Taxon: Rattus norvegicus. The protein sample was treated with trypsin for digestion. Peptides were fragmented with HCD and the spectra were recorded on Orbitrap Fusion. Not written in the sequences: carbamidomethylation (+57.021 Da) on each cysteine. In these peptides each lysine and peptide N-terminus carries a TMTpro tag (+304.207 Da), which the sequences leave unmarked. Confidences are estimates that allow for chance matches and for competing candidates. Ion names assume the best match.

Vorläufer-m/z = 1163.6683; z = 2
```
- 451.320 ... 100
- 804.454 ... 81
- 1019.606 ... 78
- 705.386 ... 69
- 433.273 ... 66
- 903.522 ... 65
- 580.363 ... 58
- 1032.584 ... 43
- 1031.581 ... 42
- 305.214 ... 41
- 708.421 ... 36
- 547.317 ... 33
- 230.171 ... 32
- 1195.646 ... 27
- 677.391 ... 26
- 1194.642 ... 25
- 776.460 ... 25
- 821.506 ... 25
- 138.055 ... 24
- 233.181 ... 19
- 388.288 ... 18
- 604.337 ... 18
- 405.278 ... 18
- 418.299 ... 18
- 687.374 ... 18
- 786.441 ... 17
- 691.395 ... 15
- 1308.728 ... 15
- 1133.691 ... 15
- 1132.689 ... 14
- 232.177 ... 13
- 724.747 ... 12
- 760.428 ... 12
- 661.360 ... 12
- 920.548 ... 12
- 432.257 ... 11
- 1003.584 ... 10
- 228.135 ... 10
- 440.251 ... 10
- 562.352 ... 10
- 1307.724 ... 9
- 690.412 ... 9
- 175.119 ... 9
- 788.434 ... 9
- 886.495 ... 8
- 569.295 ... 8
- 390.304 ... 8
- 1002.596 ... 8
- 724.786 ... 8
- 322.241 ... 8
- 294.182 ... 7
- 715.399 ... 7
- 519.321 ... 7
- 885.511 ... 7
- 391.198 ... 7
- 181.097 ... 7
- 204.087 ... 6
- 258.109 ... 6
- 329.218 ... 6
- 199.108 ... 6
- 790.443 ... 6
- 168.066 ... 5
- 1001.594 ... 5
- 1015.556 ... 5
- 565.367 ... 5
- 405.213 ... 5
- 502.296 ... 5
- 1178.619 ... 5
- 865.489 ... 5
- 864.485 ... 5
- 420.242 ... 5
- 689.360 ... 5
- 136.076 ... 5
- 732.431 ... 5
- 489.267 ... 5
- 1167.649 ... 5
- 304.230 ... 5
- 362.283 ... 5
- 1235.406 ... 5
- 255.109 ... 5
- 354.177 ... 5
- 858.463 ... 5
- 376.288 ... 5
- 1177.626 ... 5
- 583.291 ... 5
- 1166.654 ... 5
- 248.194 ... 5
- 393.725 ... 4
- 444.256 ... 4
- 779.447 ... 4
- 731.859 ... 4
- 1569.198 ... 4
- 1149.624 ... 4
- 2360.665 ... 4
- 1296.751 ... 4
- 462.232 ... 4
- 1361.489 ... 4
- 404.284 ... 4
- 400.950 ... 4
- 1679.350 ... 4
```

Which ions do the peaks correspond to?
451.32  y1
804.45  b5
1019.61  y6
705.39  b4
433.27  b1
903.52  b6
580.36  y2
1032.58  b7 iso1
1031.58  b7
305.21  intact tag
708.42  y3
547.32  b2
1195.65  b8 iso1
677.39  a4
1194.64  b8
776.46  a5
821.51  y4
604.34  b3
405.28  a1
687.37  b4-H2O
786.44  b5-H2O
691.40  y3-NH3
1308.73  b9 iso1
1133.69  y7 iso1
1132.69  y7
1003.58  a7
228.14  internal VQ
440.25  internal PTLQ
562.35  y2-H2O
1307.72  b9
690.41  y3-H2O
886.50  b6-NH3
569.30  internal PTLQE
519.32  a2
885.51  b6-H2O
391.20  internal VQY
181.10  internal PT-H2O
258.11  internal QE
199.11  internal PT
1001.59  y6-H2O
405.21  internal QYL
136.08  Imm-Y
1167.65  a8 iso1
1177.63  b8-NH3
1166.65  a8

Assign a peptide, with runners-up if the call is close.
QNGTVVQYLPTLQEK
Estimated probability: 99%

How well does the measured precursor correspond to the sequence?
The mass error is +1.3 ppm, as the calculated m/z is 1163.6667.